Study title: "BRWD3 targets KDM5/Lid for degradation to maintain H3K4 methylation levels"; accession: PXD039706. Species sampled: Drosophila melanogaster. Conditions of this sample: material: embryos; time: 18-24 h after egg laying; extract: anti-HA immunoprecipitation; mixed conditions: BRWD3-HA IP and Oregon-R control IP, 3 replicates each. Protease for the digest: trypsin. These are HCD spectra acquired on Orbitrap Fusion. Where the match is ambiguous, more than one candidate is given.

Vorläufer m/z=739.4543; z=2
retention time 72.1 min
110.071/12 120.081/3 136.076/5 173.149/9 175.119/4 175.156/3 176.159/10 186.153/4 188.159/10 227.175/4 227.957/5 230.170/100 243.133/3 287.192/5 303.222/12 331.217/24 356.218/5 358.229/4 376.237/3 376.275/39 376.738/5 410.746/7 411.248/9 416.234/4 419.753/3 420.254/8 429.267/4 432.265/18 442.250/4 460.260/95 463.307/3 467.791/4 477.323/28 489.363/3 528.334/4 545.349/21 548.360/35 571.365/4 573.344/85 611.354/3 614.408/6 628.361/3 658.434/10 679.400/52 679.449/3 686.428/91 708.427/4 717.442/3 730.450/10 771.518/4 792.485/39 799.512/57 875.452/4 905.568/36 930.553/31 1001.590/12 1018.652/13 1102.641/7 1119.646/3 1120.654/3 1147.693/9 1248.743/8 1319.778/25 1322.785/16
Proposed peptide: [+229.1629]-TEIIIMATK[+229.1629]
Estimated probability: 0.99
Modified residues: a TMT 6/10/11-plex tag on the N-terminus and a TMT 6/10/11-plex tag on K9; Precursor error: -3.4 ppm; Matched intensity: 80%; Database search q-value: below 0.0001; Observed mass: 1476.894 Da; Residues the ladder does not order: none
Assigned peaks: 227.175 -> internal-II; 230.170 -> cleaved tag; 243.133 -> internal-EI; 303.222 -> a1; 331.217 -> b1; 356.218 -> internal-EII; 376.275 -> y1; 432.265 -> a2; 442.250 -> b2-H2O; 460.260 -> b2; 477.323 -> y2; 545.349 -> a3; 548.360 -> y3; 573.344 -> b3; 658.434 -> a4; 679.400 -> y4; 686.428 -> b4; 730.450 -> precursor-H2O(2+); 771.518 -> a5; 792.485 -> y5; 799.512 -> b5; 905.568 -> y6; 930.553 -> b6; 1001.590 -> b7; 1018.652 -> y7; 1102.641 -> b8; 1147.693 -> y8